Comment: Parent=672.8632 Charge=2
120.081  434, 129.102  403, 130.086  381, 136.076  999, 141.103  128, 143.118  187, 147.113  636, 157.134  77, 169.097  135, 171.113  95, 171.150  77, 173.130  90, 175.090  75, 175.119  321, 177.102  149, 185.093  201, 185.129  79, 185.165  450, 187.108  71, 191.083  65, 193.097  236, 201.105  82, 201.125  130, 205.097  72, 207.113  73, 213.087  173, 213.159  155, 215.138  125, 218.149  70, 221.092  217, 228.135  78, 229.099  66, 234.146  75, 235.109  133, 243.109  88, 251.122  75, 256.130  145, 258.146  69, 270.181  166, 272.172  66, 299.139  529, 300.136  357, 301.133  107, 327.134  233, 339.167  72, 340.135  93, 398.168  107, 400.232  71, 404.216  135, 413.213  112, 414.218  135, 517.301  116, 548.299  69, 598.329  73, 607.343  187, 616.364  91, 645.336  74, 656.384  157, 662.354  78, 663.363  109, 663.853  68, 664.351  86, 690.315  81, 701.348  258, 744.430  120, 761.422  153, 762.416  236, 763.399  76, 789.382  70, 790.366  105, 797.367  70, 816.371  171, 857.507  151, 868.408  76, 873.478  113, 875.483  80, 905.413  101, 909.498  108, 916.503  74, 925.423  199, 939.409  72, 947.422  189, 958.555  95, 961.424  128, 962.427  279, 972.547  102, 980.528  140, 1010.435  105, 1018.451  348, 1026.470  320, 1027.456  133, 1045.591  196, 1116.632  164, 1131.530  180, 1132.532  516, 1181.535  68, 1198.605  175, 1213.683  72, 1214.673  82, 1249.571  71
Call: MPASTIQVLGAEK (firm)
Calculated monoisotopic mass: 1343.7119 Da
Bond coverage: 10 of 12
Stretches of unproven order: G10-E12
Ions assigned: {"y1+": 147.113, "y1-H2O+": 129.102, "y1-NH3+": 130.086, "b3+": 300.136, "y10+": 1045.591, "y12++": 607.343, "b12+": 1198.605, "int(VLG)": 270.181, "y11+": 1116.632, "y8+": 857.507, "int(PAS)": 256.130, "b10-H2O+": 980.528, "y4+": 404.216, "y7+": 744.430, "y5+": 517.301, "y9+": 958.555, "y6+": 616.364, "parent-NH3++": 664.351, "a2+": 201.105, "y12-H2O++": 598.329, "y12+": 1213.683, "y2-H2O+": 258.146, "parent-H2O++": 663.853, "b2+": 229.099}

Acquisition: The sample: organism: Metallosphaera javensis; material: whole cells; treatment: none (host monoculture). Proteolysis was carried out with trypsin. These are HCD spectra acquired on Orbitrap Exploris 480.